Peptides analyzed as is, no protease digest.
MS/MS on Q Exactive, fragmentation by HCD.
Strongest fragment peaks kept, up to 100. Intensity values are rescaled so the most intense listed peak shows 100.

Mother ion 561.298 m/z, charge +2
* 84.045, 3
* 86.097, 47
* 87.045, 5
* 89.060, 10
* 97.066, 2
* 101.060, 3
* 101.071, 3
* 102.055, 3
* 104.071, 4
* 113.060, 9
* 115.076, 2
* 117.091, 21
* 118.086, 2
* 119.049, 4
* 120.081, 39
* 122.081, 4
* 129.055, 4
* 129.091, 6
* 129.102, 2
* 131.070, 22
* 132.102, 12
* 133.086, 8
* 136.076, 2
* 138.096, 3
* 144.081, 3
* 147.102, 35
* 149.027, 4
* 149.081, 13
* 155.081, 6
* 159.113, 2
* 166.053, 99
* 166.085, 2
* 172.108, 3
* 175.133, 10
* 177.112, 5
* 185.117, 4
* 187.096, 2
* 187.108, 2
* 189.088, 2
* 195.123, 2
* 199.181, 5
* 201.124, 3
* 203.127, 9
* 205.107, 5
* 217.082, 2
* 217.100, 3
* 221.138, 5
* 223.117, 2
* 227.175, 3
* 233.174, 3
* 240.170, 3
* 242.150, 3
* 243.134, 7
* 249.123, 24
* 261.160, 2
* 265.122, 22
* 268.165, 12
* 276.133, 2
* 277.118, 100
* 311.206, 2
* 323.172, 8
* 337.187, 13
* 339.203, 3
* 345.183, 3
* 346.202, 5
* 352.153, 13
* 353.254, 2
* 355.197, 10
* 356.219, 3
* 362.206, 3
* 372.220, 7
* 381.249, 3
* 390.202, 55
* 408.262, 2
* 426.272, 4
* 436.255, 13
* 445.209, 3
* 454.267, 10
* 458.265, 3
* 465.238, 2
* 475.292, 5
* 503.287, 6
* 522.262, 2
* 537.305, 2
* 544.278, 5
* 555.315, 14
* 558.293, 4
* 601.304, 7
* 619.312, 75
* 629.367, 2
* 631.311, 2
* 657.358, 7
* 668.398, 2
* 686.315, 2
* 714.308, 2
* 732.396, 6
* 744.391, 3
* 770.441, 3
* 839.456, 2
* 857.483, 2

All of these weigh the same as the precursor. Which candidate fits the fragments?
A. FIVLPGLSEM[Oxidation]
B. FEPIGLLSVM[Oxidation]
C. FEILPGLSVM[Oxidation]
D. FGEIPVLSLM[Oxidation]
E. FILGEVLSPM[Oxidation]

C
Matching b and y ions: 2 for A, 9 for B, 13 for C, 2 for D and 2 for E.

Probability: 99%
Interpreted peaks: 277.12 = b2 | 166.05 = y1 | 619.31 = y6 | 390.20 = b3 | 86.10 = immonium L/I | 120.08 = immonium F | 249.12 = a2 | 265.12 = y2 | 555.32 = y6-CH4SO | 352.15 = y3 | 268.17 = internal LPG | 454.27 = internal PGLSV | 355.20 = internal PGLS | 657.36 = b6 | 601.30 = y6-H2O | 243.13 = internal EI | 503.29 = b4 | 155.08 = internal PG | 732.40 = y7 | 475.29 = a4 | 199.18 = internal IL-CO | 102.06 = immonium E | 227.18 = internal IL | 201.12 = y2-CH4SO | 770.44 = b7 | 356.22 = internal EIL | 84.05 = immonium E-H2O | 362.21 = a3 | 381.25 = internal ILPG | 522.26 = y5 | 857.48 = b8 | 465.24 = y4 | 668.40 = y7-CH4SO | 629.37 = a6 | 159.11 = internal SV-CO | 187.11 = internal SV